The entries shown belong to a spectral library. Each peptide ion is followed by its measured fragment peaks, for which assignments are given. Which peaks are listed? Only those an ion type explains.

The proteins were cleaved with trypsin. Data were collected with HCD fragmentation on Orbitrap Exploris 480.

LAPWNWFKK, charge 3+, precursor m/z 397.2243
peak 157.1344 I=999 a2
peak 503.2716 I=955 y7²⁺
peak 908.4825 I=638 y6
peak 335.8502 I=609 y7³⁺
peak 129.1030 I=578 y1-H2O
peak 722.4023 I=528 y5
peak 185.1295 I=420 b2
peak 256.1455 I=391 internal PW-CO
peak 284.1413 I=329 internal PW
peak 159.0925 I=318 immonium W
peak 147.1137 I=298 y1
peak 275.2098 I=214 y2
peak 301.1315 I=214 internal WN
peak 422.2800 I=212 y3
peak 454.7446 I=186 y6²⁺
peak 130.0867 I=169 y1-NH3
peak 608.3573 I=145 y4
peak 120.0815 I=142 immonium F
peak 276.1718 I=138 internal FK
peak 448.2028 I=120 internal NWF
peak 705.3766 I=102 y5-NH3
peak 487.2129 I=102 internal WNW
peak 584.2667 I=101 internal PWNW
peak 538.7888 I=88 y8²⁺
peak 494.7594 I=82 y7-NH3²⁺
peak 141.1033 I=75 internal AP-CO
peak 446.2327 I=74 y6-NH3²⁺
peak 257.1991 I=46 y2-H2O
peak 169.0980 I=42 internal AP
peak 731.3344 I=41 internal PWNWF
peak 634.2853 I=34 internal WNWF
peak 273.1371 I=32 internal WN-CO
peak 334.1560 I=30 internal WF
peak 859.4238 I=27 internal PWNWFK
peak 361.7080 I=26 y5²⁺
peak 258.1823 I=25 y2-NH3
Match confidence: 99%

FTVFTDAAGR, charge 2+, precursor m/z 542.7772
peak 737.3614 I=999 y7
peak 120.0815 I=724 immonium F
peak 836.4310 I=594 y8
peak 590.2926 I=547 y6
peak 221.1297 I=363 a2
peak 231.1141 I=350 b2-H2O
peak 249.1250 I=250 b2
peak 374.2167 I=220 y4
peak 489.2435 I=199 y5
peak 330.1826 I=190 b3-H2O
peak 937.4780 I=128 y9
peak 173.1297 I=82 internal TV-CO
peak 219.1507 I=82 internal VF-CO
peak 175.1202 I=73 y1
peak 201.1235 I=49 internal TV
peak 719.3571 I=48 y7-H2O
peak 247.1462 I=42 internal VF
peak 303.1802 I=38 y3
peak 409.7169 I=36 y8-H2O²⁺
peak 348.1968 I=32 b3
peak 369.1857 I=26 y7²⁺
peak 818.4163 I=26 y8-H2O
peak 232.1431 I=24 y2
peak 129.1146 I=23 immonium R
peak 215.1157 I=22 y2-NH3
peak 360.1808 I=22 y7-H2O²⁺
peak 183.1147 I=19 internal TV-H2O
Match confidence: 99%

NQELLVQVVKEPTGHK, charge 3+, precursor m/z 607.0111
peak 788.9615 I=999 y14²⁺
peak 667.8974 I=976 y12²⁺
peak 724.4399 I=919 y13²⁺
peak 611.3541 I=885 y11²⁺
peak 243.1097 I=674 b2
peak 895.5046 I=553 y8
peak 539.2945 I=519 y5
peak 796.4324 I=512 y7
peak 226.0838 I=494 b2-NH3
peak 994.5790 I=417 y9
peak 561.8183 I=362 y10²⁺
peak 372.1539 I=341 b3
peak 779.9586 I=327 y14-H2O²⁺
peak 101.0715 I=292 immonium Q
peak 1122.6279 I=276 y10
peak 924.5046 I=246 b8
peak 553.3043 I=226 y10-NH3²⁺
peak 129.1027 I=224 y1-H2O
peak 780.4453 I=220 y14-NH3²⁺
peak 356.2201 I=175 internal ELL
peak 844.4786 I=168 y15-NH3²⁺
peak 650.3331 I=153 y6-H2O
peak 355.1288 I=142 b3-NH3
peak 228.1356 I=138 internal VQ
peak 552.8173 I=133 y10-H2O²⁺
peak 1221.6964 I=130 y11
peak 1105.6124 I=128 y10-NH3
peak 110.0718 I=126 immonium H
peak 497.7879 I=124 y9²⁺
Match confidence: 99%

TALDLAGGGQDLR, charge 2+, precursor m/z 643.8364
peak 702.3566 I=999 y7
peak 773.3952 I=961 y8
peak 1001.5080 I=542 y10
peak 886.4788 I=409 y9
peak 173.0929 I=400 b2
peak 401.2080 I=302 b4
peak 145.0986 I=286 a2
peak 288.2076 I=269 y2
peak 175.1208 I=261 y1
peak 1114.6047 I=185 y11
peak 300.1580 I=133 internal ALD
peak 383.1949 I=123 b4-H2O
peak 299.1747 I=117 internal LAGG
peak 242.1528 I=107 internal LAG
Match confidence: 90%

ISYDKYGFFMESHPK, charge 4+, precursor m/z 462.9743
peak 120.0815 I=999 immonium F
peak 728.3441 I=459 y6
peak 597.3014 I=420 y5
peak 136.0766 I=335 immonium Y
peak 244.1678 I=335 y2
peak 104.0534 I=242 immonium M
peak 129.1031 I=223 y1-H2O
peak 468.2631 I=199 y4
peak 110.0718 I=138 immonium H
peak 173.1296 I=136 a2
peak 201.1243 I=116 b2
peak 1242.5791 I=115 y10
peak 485.1846 I=106 internal MESH
peak 1079.4984 I=104 y9
peak 354.1422 I=103 internal ESH
peak 743.8494 I=95 y12²⁺ isotope
peak 226.1206 I=73 y4-NH3²⁺
peak 147.1138 I=73 y1
peak 336.1336 I=70 internal ESH-H2O
peak 743.3495 I=67 y12²⁺
peak 364.6747 I=62 y6²⁺
peak 381.2271 I=59 y3
peak 226.1568 I=52 y2-H2O
peak 579.2706 I=51 y14³⁺
Match confidence: 99%